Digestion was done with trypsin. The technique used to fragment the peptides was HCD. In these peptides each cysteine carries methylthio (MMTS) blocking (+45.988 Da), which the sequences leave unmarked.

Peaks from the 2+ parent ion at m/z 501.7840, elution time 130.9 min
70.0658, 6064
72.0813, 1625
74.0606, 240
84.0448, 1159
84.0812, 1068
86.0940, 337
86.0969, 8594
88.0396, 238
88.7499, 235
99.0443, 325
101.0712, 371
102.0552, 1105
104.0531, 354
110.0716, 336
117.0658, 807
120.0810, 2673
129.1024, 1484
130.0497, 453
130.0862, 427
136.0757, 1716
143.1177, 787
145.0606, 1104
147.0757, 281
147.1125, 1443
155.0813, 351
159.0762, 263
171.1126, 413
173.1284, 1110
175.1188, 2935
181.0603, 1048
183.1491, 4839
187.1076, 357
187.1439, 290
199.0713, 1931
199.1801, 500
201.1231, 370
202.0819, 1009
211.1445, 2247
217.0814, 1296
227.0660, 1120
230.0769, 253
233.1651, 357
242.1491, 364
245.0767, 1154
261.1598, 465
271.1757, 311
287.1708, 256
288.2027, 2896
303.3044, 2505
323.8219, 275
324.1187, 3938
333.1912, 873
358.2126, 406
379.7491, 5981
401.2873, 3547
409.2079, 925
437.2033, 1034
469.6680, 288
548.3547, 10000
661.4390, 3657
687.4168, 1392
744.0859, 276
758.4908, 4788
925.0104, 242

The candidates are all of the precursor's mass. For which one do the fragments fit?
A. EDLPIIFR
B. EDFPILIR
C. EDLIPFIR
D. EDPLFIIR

Select D (EDPLFIIR). Matching the b and y ions to the spectrum gives 5 for A, 6 for B, 5 for C and 8 for D.

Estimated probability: 99%
Peak assignments: y4 548.3547 | immonium L/I 86.0969 | immonium P 70.0658 | y6++ 379.7491 | PL-CO internal 183.1491 | y6 758.4908 | b3-H2O 324.1187 | y5 661.4390 | y3 401.2873 | y1 175.1188 | y2 288.2027 | immonium F 120.0810 | PL internal 211.1445 | a2 217.0814 | immonium E-H2O 84.0448 | b2 245.0767 | b2-H2O 227.0660 | a1 102.0552 | b4-H2O 437.2033 | LF internal 261.1598 | PLF internal 358.2126 | LF-CO internal 233.1651 | y2-NH3 271.1757 | immonium D 88.0396